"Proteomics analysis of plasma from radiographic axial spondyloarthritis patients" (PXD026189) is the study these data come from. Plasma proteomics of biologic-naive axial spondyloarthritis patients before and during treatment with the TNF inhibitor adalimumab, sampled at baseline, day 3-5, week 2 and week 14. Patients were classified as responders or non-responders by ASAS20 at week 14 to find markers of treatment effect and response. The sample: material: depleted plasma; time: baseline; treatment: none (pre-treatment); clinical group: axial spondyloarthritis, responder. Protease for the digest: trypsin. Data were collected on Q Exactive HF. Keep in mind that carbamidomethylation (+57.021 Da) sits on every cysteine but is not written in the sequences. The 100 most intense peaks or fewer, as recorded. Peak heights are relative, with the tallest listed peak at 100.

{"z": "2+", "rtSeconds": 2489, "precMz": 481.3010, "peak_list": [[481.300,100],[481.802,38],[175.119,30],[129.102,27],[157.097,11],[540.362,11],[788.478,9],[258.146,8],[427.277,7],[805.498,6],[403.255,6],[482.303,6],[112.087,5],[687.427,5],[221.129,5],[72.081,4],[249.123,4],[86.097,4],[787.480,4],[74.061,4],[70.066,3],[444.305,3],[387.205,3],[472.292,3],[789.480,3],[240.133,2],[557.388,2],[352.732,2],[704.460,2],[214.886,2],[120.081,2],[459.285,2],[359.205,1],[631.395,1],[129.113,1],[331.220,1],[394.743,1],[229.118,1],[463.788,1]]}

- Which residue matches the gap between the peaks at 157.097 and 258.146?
  The distance between the peaks is 101.049, which fits the residue mass of threonine (T), 101.048.

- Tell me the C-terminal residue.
  Arginine, symbol R.

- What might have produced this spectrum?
  GVTFLLRR [0.99]

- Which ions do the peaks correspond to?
  72.081 -> immonium V | 74.061 -> immonium T | 86.097 -> immonium L/I | 112.087 -> immonium R-NH3 | 120.081 -> immonium F | 129.102 -> a2 | 129.113 -> immonium R | 157.097 -> b2 | 175.119 -> y1 | 221.129 -> TF-CO internal | 240.133 -> b3-H2O | 249.123 -> TF internal | 258.146 -> b3 | 331.220 -> y2 | 352.732 -> y5²⁺ | 387.205 -> b4-H2O | 394.743 -> y6-NH3²⁺ | 403.255 -> y6²⁺ | 427.277 -> y3-NH3 | 444.305 -> y3 | 472.292 -> prec-H2O²⁺ | 481.300 -> prec²⁺ | 481.802 -> prec²⁺ 13C | 482.303 -> prec²⁺ 13C2 | 540.362 -> y4-NH3 | 557.388 -> y4 | 687.427 -> y5-NH3 | 704.460 -> y5 | 787.480 -> b7 | 788.478 -> y6-NH3 | 789.480 -> y6-NH3 13C | 805.498 -> y6